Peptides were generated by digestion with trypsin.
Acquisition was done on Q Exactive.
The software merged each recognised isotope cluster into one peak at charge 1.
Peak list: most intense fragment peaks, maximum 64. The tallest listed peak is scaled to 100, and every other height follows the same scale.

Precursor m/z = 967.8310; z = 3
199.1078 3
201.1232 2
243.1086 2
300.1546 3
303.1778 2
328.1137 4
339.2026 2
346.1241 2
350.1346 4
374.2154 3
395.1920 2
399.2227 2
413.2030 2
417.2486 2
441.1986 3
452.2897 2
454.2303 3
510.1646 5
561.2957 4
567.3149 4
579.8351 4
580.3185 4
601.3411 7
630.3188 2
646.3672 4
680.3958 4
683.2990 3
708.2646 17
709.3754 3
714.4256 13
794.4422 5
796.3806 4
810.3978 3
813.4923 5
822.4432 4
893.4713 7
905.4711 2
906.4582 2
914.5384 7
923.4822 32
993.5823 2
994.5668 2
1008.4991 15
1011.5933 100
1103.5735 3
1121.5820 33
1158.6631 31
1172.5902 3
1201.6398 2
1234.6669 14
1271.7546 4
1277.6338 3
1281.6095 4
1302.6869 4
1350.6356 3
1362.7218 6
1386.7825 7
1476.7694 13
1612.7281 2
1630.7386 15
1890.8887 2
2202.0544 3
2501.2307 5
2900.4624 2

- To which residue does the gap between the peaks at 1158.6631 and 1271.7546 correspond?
  A residue mass of 113.0841, that of leucine or isoleucine (L/I), matches the observed gap of 113.0915.

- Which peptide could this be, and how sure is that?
  - IPAGIDINEPTC[+57.0215]SFDIFPTVLNLAGAR, almost certain, 98%

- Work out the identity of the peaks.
  303.1778 -> y3; 374.2154 -> y4; 601.3411 -> y6; 714.4256 -> y7; 813.4923 -> y8; 914.5384 -> y9; 1011.5933 -> y10; 1158.6631 -> y11; 579.8351 -> y11^2; 1271.7546 -> y12; 1386.7825 -> y13; 339.2026 -> b4; 452.2897 -> b5; 567.3149 -> b6; 680.3958 -> b7; 794.4422 -> b8; 923.4822 -> b9; 1121.5820 -> b11; 1281.6095 -> b12; 1630.7386 -> b15; 1890.8887 -> b17; 993.5823 -> y10-H2O; 994.5668 -> y10-NH3; 905.4711 -> b9-H2O; 906.4582 -> b9-NH3; 1103.5735 -> b11-H2O; 1350.6356 -> b13-H2O; 1612.7281 -> b15-H2O; 199.1078 -> internal PT; 201.1232 -> internal TV; 350.1346 -> internal SFD; 399.2227 -> internal GIDI; 454.2303 -> internal INEP; 510.1646 -> internal C[+57.0215]SFD; 708.2646 -> internal PTC[+57.0215]SFD

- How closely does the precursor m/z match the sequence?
  That is an error of -1.1 ppm, since the calculated m/z is 967.8320.

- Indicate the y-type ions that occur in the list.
  y3, y4, y6, y7, y8, y9, y10, y11, y12 and y13.

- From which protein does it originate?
  Sulfatase N-terminal domain-containing protein (NEMVEDRAFT_v1g215719, A7SQ82), residues 376 to 402.

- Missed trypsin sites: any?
  It has none.